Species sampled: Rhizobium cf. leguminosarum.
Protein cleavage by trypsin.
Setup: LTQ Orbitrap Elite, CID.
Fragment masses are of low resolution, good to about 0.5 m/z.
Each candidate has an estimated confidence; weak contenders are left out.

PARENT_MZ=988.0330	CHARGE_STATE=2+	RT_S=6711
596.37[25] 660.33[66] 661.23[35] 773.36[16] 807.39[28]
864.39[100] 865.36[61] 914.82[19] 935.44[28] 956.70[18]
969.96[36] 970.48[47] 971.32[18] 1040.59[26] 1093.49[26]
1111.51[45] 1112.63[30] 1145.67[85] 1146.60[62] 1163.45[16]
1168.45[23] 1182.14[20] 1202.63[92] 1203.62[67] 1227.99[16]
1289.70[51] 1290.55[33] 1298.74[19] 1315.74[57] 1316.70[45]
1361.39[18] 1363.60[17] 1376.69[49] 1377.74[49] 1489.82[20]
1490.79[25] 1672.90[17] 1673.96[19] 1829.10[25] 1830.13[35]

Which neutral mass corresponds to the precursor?
Neutral mass: 1974.051 Da; formula: (m/z − 1.00728) × 2.

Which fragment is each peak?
{"660.33": "y6", "661.23": "y6 iso1", "773.36": "b8", "807.39": "y7", "864.39": "y8", "865.36": "y8 iso1", "935.44": "y9", "1040.59": "b11", "1093.49": "b12-H2O", "1111.51": "b12", "1112.63": "b12 iso1", "1145.67": "y11", "1146.60": "y11 iso1", "1168.45": "b13", "1202.63": "y12", "1203.62": "y12 iso1", "1289.70": "y13", "1290.55": "y13 iso1", "1315.74": "b14", "1316.70": "b14 iso1", "1376.69": "y14", "1377.74": "y14 iso1", "1489.82": "y15", "1672.90": "b17", "1673.96": "b17 iso1", "1829.10": "b19", "1830.13": "b19 iso1"}

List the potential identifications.
GIESVLSSGPLAGFPM(ox)LGVK
P(correct): 0.99
Other contenders: none close

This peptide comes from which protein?
Elongation factor G (fusA, B5ZYT2, Rhizobium leguminosarum), residues 549 to 568; it is shared, with other genes numbering 1.